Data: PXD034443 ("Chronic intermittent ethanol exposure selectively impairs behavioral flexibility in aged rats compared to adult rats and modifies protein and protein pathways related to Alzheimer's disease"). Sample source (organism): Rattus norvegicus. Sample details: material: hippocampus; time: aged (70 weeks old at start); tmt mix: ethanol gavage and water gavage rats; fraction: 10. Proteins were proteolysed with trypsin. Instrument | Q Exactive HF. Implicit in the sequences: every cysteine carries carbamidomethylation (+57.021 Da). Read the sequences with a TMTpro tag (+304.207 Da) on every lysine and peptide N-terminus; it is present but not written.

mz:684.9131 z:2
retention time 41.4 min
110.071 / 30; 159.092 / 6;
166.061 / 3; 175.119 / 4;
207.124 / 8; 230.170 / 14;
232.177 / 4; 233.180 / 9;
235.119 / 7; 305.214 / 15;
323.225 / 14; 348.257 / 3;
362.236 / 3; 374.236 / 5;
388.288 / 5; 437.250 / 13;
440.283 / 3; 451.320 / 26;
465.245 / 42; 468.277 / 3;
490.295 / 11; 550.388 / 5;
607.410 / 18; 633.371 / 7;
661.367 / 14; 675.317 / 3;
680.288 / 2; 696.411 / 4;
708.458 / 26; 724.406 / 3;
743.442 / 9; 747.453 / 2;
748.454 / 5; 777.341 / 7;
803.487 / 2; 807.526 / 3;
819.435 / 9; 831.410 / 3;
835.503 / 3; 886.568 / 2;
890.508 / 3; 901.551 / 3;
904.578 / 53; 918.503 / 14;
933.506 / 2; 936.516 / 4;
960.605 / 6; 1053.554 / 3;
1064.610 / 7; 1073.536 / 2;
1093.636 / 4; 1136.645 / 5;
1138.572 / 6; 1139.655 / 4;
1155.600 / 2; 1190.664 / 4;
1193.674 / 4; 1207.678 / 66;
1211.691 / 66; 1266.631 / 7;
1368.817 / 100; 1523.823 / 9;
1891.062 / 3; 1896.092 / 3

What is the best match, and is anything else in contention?
- CPVTGVK (very strong, 99%)

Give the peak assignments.
| m/z | ion |
|---|---|
| 451.320 | y1 +K |
| 550.388 | y2 +V |
| 607.410 | y3 +G |
| 708.458 | y4 +T |
| 807.526 | y5 +V |
| 904.578 | y6 +P |
| 465.245 | b1 +C |
| 661.367 | b3 +PV |
| 819.435 | b5 +TG |
| 918.503 | b6 +V |
| 886.568 | y6-H2O |
| 437.250 | a1 |
| 633.371 | a3 |
| 890.508 | a6 |
| 1368.817 | p |
| 305.214 | cleaved tag |

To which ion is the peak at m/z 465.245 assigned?
m/z 465.245, ion b1, the first residue (C), charge 1+.

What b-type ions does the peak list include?
b1, b3, b5 and b6.

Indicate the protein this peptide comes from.
Utrophin (Utrn, G3V7L1), residues 1086 to 1092.